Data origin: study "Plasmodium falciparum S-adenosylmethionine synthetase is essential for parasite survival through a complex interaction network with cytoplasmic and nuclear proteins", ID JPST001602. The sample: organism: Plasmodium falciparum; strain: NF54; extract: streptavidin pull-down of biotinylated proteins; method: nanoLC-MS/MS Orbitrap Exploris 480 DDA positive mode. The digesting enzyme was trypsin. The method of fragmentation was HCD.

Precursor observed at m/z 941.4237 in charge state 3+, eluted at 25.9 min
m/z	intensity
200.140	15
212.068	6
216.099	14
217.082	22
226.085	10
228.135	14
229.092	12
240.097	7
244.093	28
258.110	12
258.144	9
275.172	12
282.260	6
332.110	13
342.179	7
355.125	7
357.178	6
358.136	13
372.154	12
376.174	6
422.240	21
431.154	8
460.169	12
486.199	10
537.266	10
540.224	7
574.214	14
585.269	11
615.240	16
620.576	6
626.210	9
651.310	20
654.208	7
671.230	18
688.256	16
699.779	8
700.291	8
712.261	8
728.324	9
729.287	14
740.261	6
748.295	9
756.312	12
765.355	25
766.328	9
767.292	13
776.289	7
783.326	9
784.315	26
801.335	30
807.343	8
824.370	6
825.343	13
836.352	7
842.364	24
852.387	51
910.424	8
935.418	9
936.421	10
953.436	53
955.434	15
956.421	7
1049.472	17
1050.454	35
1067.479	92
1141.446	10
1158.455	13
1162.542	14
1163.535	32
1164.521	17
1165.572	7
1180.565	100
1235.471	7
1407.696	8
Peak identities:
275.172: y(2) +QK
422.240: y(3) +F
537.266: y(4) +D
651.310: y(5) +N
765.355: y(6) +N
852.387: y(7) +S
953.436: y(8) +T
1067.479: y(9) +N
1180.565: y(10) +L
1407.696: y(12) +NI
217.082: b(2) +SE
332.110: b(3) +D
460.169: b(4) +Q
574.214: b(5) +N
688.256: b(6) +N
801.335: b(7) +I
258.144: y(2)-NH3
1049.472: y(9)-H2O
1050.454: y(9)-NH3
1162.542: y(10)-H2O
1163.535: y(10)-NH3
671.230: b(6)-NH3
783.326: b(7)-H2O
784.315: b(7)-NH3
1141.446: b(10)-NH3
935.418: parent-H2O(3+)
200.140: internal NI-CO
216.099: internal NT
228.135: internal NI
229.092: internal NN
240.097: internal EQ-H2O
244.093: internal DQ
258.110: internal EQ
342.179: internal NNI
357.178: internal ENI
358.136: internal DQN
372.154: internal NEQ
431.154: internal SNND
486.199: internal NNEQ
Rank 1: SEDQNNINNEQENILNTSNNDFQK (0.99)
Mods: none
Molecular formula: C113H176N36O49
Intensity explained: 71%
Backbone bonds with an ion: 16 of 23